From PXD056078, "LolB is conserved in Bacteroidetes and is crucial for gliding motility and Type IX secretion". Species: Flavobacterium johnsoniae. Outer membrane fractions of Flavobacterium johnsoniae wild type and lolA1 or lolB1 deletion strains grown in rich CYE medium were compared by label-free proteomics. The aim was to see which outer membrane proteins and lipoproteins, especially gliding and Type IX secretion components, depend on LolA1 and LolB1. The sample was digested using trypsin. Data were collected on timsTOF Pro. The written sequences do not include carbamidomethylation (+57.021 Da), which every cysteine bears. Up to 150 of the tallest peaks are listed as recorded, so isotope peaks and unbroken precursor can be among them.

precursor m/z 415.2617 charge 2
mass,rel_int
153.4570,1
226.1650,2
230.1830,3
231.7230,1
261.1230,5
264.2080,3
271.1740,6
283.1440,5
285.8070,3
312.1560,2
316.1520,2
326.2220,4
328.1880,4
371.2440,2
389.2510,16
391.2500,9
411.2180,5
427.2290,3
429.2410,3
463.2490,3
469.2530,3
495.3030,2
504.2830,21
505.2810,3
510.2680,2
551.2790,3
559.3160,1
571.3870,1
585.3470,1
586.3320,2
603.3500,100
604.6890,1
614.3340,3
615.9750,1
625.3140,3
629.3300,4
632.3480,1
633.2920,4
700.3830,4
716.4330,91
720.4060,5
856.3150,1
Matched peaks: 389.2510 [y3], 504.2830 [y4], 603.3500 [y5], 716.4330 [y6], 271.1740 [y2-NH3], 371.2440 [y3-H2O], 585.3470 [y5-H2O], 316.1520 [int. VDT], 328.1880 [int. LVD]
Interpretation: ILVDTLR
Confidence in the match: 0.99
Mods: none
Molecular formula: C37H68N10O11
Mass error: +2.3 ppm
Matched intensity: 72%
Bond coverage: 4 of 6
Protein: 3-phosphoshikimate 1-carboxyvinyltransferase (aroA, A0A1M5T8M1)
Measured neutral mass: 828.509 Da